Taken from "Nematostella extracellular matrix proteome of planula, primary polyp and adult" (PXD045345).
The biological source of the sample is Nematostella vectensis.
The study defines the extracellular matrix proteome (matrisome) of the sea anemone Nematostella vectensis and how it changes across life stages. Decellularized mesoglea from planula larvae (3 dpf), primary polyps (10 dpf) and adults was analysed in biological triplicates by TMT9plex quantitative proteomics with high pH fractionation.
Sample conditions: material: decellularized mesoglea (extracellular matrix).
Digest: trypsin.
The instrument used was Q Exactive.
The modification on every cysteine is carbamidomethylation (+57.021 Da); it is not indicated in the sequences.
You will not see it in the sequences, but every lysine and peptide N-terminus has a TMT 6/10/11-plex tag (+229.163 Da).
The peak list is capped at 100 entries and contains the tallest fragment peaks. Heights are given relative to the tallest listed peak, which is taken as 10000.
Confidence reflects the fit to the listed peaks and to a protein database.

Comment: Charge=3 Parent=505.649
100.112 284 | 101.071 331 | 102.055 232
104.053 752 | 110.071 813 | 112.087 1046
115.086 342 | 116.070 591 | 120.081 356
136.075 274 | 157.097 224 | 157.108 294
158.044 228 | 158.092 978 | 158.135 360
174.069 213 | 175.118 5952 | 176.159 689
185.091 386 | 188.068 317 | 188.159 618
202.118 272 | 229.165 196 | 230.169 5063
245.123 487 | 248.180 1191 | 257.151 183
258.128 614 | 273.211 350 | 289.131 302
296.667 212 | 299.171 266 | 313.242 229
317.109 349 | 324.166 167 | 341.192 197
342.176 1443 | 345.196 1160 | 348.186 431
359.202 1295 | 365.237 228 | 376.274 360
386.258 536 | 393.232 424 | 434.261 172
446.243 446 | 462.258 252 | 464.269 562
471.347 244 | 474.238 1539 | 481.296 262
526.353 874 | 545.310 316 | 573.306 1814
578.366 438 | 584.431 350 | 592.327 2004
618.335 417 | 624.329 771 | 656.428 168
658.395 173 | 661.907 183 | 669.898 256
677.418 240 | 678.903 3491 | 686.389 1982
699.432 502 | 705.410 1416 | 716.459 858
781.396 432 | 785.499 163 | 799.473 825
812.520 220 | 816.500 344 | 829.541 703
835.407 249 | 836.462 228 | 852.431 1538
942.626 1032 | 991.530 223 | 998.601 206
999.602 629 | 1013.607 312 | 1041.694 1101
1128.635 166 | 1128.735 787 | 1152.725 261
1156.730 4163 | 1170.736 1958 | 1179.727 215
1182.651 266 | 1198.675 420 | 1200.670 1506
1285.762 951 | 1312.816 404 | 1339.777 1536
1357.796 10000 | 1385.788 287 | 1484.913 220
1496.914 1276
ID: DEVLIKPSR
Estimated probability: 99%
Elemental formula: C62[13C]8H121N15[15N]2O19 | Calculated mass: 1513.9234 Da | Explained intensity: 45% | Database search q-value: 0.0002 | Order taken from the database: P7-S8
Peak labels: 175.118 y1, 230.169 intact tag, 1156.730 b6, 686.389 b4, 1170.736 y8, 573.306 b3, 474.238 b2, 342.176 y3-NH3, 359.202 y3, 345.196 b1, 1041.694 y7, 112.087 Imm-R-NH3, 942.626 y6, 158.092 y1-NH3, 716.459 y4, 799.473 b5, 1128.735 a6, 829.541 y5, 699.432 y4-NH3, 245.123 y2-NH3, 446.243 a2, 584.431 internal LIK, 545.310 a3, 157.108 y1-H2O, 1152.725 y8-H2O, 102.055 Imm-E, 812.520 y5-NH3, 341.192 y3-H2O, 661.907 b8-H2O^2, 658.395 a4